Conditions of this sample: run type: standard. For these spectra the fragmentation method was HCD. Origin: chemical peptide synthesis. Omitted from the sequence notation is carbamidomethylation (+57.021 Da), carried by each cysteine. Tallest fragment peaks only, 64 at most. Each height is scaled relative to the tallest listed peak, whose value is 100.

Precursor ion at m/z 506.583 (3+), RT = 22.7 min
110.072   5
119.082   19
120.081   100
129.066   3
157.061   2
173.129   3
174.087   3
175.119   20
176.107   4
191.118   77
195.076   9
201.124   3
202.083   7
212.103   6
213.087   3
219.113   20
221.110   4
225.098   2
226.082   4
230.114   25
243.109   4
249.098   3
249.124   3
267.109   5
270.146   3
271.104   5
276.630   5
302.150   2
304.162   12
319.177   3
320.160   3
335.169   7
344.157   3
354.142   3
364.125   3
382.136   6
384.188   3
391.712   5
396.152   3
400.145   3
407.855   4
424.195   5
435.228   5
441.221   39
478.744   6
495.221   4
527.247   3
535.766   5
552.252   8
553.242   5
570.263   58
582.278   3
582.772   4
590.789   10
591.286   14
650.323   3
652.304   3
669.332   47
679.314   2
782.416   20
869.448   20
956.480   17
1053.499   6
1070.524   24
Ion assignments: 110.072: Imm-H | 120.081: Imm-F | 173.129: int SL-28 | 174.087: int NS-28 | 175.119: y1 | 191.118: a2 | 201.124: int SL | 202.083: int NS | 212.103: int TQ-18 | 219.113: b2 | 230.114: int TQ | 243.109: int QN | 249.098: int EH-18 | 249.124: int FT | 267.109: int EH | 276.630: y4-18^2 | 302.150: b3-18 | 304.162: y2 | 320.160: b3 | 335.169: y5^2 | 344.157: int TQN | 391.712: y6^2 | 396.152: int EHE | 424.195: y3-17 | 435.228: y7^2 | 441.221: y3 | 478.744: y8^2 | 495.221: int VEHE | 527.247: y9-17^2 | 535.766: y9^2 | 552.252: y4-18 | 553.242: y4-17 | 570.263: y4 | 590.789: y10-18^2 | 591.286: y10-17^2 | 650.323: y11^2 | 652.304: y5-17 | 669.332: y5 | 782.416: y6 | 869.448: y7 | 956.480: y8 | 1053.499: y9-17 | 1070.524: y9
Proposed peptide: AFTQNSSLVEHER
Estimated confidence: confident, 99%
Mods: none
Formula: C64H100N20O23
Monoisotopic mass: 1516.7270 Da
Cleavages seen: 11 of 12